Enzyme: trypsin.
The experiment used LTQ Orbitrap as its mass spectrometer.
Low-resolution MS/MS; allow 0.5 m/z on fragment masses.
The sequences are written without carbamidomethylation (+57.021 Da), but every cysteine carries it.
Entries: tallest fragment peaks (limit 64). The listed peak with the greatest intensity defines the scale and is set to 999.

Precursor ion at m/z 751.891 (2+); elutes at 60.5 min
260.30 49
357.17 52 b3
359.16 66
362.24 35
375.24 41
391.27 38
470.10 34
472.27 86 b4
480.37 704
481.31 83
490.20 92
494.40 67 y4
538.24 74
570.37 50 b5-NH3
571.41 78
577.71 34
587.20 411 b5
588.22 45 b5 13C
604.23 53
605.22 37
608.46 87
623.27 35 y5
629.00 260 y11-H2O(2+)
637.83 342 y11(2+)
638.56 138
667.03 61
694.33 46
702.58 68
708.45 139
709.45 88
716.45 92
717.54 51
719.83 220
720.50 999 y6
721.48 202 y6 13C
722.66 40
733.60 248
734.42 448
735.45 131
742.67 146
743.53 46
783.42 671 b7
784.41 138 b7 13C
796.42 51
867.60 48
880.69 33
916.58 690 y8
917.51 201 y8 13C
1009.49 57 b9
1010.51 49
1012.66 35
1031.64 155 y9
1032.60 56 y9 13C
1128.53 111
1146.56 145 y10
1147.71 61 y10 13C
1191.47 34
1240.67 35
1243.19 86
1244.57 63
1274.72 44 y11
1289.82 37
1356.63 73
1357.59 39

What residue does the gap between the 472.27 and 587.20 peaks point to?
Taking the difference yields 114.93, in agreement with aspartate (D), residue mass 115.03.

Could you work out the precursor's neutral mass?
It is 1501.767 Da, since (m/z − 1.00728) × 2 gives that value.

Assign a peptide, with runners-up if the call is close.
VEQDDPVPELDIK[+6.0201]
Match probability: 99%

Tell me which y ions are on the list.
y4, y5, y6, y8, y9, y10 and y11.

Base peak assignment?
m/z 720.50 is labelled y6, which refers to the last 6 residues (PELDIK), charge 1+.